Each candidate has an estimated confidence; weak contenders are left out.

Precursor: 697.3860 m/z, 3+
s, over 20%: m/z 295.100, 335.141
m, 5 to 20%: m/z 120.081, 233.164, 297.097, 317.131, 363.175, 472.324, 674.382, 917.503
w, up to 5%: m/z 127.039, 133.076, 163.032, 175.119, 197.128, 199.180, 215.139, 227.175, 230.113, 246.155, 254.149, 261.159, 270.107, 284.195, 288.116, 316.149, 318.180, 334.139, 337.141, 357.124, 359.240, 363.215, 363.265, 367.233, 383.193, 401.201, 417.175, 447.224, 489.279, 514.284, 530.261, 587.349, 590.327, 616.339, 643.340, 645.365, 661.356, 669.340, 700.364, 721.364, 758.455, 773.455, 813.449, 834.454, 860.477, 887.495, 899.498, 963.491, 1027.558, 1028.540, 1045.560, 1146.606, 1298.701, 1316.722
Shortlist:
- LFGETILGLTQGSVSDLLAR: almost certain, 99%
Modified residues: none
Formula: C93H156N24O30
Monoisotopic mass: 2089.1419 Da
Error: -2.7 ppm
Explained intensity: 34%
Backbone bonds with an ion: 16 of 19
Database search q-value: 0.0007
Source protein: Homeobox protein cut-like 1 (CUX1, P39880)
Organism: Homo sapiens
Neutral mass: 2089.136 Da
Residues the ladder does not order: L1-F2, T5-I6, G8-L9
Marked peaks: imm(F) = 120.081, y_1 = 175.119, a_2 = 233.164, y_2 = 246.155, b_2 = 261.159, int. GET-H2O = 270.107, int. ILG = 284.195, int. GET = 288.116, int. SDL = 316.149, b_3 = 318.180, int. FGE = 334.139, y_3 = 359.240, int. GETI = 401.201, b_4 = 447.224, y_4 = 472.324, y_10-H2O^2 = 514.284, b_5-H2O = 530.261, y_5 = 587.349, b_6-H2O = 643.340, b_6 = 661.356, y_6 = 674.382, y_7 = 773.455, b_8-H2O = 813.449, y_8 = 860.477, y_9-H2O = 899.498, y_9 = 917.503, y_10-H2O = 1027.558, y_10-NH3 = 1028.540, y_10 = 1045.560, y_11 = 1146.606, y_13-H2O = 1298.701, y_13 = 1316.722

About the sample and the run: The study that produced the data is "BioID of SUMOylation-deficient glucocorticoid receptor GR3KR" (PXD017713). Source species: Homo sapiens. The protease here was trypsin. Tandem mass spectra were obtained on LTQ Orbitrap Elite by means of HCD fragmentation.